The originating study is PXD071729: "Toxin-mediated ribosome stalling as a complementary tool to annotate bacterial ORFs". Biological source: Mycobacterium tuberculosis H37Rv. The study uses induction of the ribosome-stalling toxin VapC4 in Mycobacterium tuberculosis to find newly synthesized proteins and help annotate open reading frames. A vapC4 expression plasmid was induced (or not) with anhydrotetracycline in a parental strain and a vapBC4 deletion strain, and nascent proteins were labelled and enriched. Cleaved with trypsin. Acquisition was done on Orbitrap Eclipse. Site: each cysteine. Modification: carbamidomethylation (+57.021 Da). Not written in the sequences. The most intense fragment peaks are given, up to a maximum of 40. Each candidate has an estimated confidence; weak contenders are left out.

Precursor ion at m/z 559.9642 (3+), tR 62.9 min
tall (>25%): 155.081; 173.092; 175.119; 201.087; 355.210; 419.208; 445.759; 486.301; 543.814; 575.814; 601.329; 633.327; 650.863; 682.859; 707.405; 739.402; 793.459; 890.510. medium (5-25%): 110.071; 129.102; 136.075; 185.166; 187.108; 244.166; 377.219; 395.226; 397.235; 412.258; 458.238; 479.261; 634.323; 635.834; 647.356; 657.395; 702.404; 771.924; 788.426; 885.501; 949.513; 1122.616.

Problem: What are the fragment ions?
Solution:
175.119  y1 +R
419.208  y3 +PM(+15.99)
575.814  y9++
633.327  y10++ +D
682.859  y11++ +V
739.402  y12++ +L
201.087  b2 +AE
1122.616  b10
355.210  y3-CH4SO
702.404  y6-CH4SO
543.814  y9-CH4SO++
601.329  y10-CH4SO++
650.863  y11-CH4SO++
707.405  y12-CH4SO++
395.226  b4-H2O
173.092  a2
110.071  immonium H

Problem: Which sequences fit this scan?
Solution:
  AELVDDRIPLHPM(+15.99)R | very strong

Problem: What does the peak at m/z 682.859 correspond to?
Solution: The peak at m/z 682.859 belongs to y11++, i.e. the last 11 residues (VDDRIPLHPMR), charge 2+.

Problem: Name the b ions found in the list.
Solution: b2 and b10.